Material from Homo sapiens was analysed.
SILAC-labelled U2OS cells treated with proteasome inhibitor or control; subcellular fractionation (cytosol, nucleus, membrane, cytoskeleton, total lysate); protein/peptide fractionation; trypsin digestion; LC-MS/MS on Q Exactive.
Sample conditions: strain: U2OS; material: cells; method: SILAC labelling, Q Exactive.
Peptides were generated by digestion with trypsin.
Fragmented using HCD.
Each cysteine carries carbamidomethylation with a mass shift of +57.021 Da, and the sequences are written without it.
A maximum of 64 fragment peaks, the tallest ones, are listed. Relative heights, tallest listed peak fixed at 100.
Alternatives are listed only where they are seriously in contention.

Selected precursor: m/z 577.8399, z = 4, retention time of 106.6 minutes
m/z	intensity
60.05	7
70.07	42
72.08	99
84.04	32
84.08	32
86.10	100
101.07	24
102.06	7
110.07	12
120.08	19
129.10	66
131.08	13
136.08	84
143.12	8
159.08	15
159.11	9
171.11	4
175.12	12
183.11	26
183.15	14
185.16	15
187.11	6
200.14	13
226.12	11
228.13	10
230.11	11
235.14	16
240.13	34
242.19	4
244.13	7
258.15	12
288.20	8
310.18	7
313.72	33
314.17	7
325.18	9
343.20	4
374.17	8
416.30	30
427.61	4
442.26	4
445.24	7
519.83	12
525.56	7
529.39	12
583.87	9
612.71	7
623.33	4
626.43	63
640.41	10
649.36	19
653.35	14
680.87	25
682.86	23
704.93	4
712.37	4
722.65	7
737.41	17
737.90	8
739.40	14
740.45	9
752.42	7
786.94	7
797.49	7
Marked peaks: [(175.12, "y1"), (288.20, "y2"), (416.30, "y3"), (529.39, "y4"), (626.43, "y5"), (313.72, "y5++"), (519.83, "y9++"), (583.87, "y10++"), (640.41, "y11++"), (704.93, "y12++"), (740.45, "y13++"), (612.71, "y16+++"), (374.17, "b3"), (200.14, "y3-NH3++"), (84.04, "a1"), (183.11, "a2"), (143.12, "internal LG-CO"), (171.11, "internal LG"), (226.12, "internal QP"), (228.13, "internal NL"), (242.19, "internal KL"), (244.13, "internal DK"), (314.17, "internal LAE"), (343.20, "internal VDK"), (442.26, "internal KLAE"), (70.07, "P immonium"), (72.08, "V immonium"), (84.08, "K-NH3 immonium"), (86.10, "L/I immonium"), (101.07, "Q immonium"), (102.06, "E immonium"), (136.08, "Y immonium")]
Top candidate: [-17.0265]-QVYVDKLAELKNLGQPIKIR
Assignment confidence: high
Calculated mass: 2307.3315 Da; Error: -0.4 ppm; Intensity explained: 63%; Bonds covered: 12 of 19; Protein's organism: Homo sapiens